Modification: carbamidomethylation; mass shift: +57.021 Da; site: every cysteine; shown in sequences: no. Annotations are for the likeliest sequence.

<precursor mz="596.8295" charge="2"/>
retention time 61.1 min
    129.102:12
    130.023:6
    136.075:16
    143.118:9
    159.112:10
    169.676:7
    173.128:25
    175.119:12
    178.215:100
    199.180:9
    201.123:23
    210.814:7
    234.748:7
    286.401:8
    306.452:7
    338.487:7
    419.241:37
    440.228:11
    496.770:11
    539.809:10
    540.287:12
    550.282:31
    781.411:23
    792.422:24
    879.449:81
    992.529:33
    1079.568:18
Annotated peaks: 175.119 (y1), 419.241 (y3), 550.282 (y4), 792.422 (y5), 879.449 (y6), 440.228 (y6 2+), 992.529 (y7), 496.770 (y7 2+), 1079.568 (y8), 540.287 (y8 2+), 201.123 (b2), 173.128 (a2)
Peptide: LSLSK(gg)MPFR
Probability correct: 99%
Mods: a diglycine remnant of ubiquitin on K5
Molecular formula: C53H89N15O14S
Calculated monoisotopic mass: 1191.6434 Da
Precursor mass error: +0.9 ppm
Explained intensity: 57%
Order not fixed by the main ion series: P7-F8

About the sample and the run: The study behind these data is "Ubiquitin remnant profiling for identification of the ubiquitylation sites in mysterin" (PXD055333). organism=Homo sapiens. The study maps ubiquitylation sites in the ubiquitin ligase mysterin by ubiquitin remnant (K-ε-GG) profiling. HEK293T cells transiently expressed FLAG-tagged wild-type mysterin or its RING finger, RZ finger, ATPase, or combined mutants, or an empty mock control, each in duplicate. Experimental condition: strain: HEK293T; material: cells; genotype: mysterin RING finger mutant (H4014N) overexpression; extract: K-ε-GG ubiquitin remnant peptide enrichment. Digestion of the proteins employed trypsin. Which instrument and fragmentation? Orbitrap Fusion Lumos and HCD.